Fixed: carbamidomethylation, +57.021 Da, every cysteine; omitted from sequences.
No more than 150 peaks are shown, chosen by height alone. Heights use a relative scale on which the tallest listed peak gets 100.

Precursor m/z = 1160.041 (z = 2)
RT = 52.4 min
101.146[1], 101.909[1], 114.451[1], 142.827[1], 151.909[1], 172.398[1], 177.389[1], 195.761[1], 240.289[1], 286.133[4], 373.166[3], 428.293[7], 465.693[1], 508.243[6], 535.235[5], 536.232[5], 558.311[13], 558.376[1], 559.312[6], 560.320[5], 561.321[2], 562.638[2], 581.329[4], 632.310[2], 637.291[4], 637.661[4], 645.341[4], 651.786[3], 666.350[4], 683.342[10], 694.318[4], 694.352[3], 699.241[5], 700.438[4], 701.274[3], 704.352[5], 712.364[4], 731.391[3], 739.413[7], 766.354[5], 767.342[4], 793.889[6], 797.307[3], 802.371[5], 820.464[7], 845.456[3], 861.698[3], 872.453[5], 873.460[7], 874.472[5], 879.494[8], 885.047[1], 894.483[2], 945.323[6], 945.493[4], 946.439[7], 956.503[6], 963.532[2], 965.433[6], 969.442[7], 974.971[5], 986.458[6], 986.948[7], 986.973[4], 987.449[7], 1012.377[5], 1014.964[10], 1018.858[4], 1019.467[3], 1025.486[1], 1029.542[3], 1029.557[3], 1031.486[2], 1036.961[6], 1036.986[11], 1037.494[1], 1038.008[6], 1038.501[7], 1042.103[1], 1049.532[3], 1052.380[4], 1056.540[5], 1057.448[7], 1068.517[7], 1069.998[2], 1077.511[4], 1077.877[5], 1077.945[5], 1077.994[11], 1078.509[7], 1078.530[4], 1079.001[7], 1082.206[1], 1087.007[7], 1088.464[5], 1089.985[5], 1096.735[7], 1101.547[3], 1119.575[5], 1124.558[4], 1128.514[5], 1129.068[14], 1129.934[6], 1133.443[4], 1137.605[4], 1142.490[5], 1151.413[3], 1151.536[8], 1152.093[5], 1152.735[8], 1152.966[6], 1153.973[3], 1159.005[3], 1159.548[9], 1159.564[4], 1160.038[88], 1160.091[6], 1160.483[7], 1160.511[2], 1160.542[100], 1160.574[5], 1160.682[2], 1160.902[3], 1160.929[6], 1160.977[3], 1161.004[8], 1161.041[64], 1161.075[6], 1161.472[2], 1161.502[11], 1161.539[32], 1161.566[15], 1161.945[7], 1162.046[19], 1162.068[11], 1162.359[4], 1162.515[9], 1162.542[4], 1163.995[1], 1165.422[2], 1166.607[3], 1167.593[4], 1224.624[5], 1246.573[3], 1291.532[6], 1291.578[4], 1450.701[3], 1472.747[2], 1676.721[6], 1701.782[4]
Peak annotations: 558.311 = y5, 645.341 = y6 +S, 845.456 = y8 +VT, 1029.542 = y10 +PS, 1166.607 = y11 +H, 373.166 = b4, 536.232 = b5 +Y, 637.291 = b6 +T, 797.307 = b7 +C, 986.458 = b18 2+, 1036.986 = b19 2+ +T, 965.433 = y17-NH3 2+, 1014.964 = y18-NH3 2+, 1077.511 = b20-H2O 2+, 1077.994 = b20-NH3 2+, 1151.536 = parent-NH3 2+, 1160.038 = parent 2+, 559.312 = y5 M+1, 1037.494 = b19 2+ M+1
Potential peptides:
* SGEVYTCQVEHPSVTSPLTVE: secure
Chemical formula: C99H155N25O37S
Theoretical neutral mass: 2318.0736 Da
Matched intensity: 20%
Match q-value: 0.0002
Precursor neutral mass: 2318.067 Da
Order taken from the database: S1-V4, Q8-E10, P12-S13, V14-T15, P17-L18, V20-E21

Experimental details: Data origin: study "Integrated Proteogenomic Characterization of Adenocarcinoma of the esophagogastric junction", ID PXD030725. Sampled organism(s): Homo sapiens. Sample details: material: esophagogastric junction tissue. Digestion of the proteins employed trypsin. Data were collected on autoflex.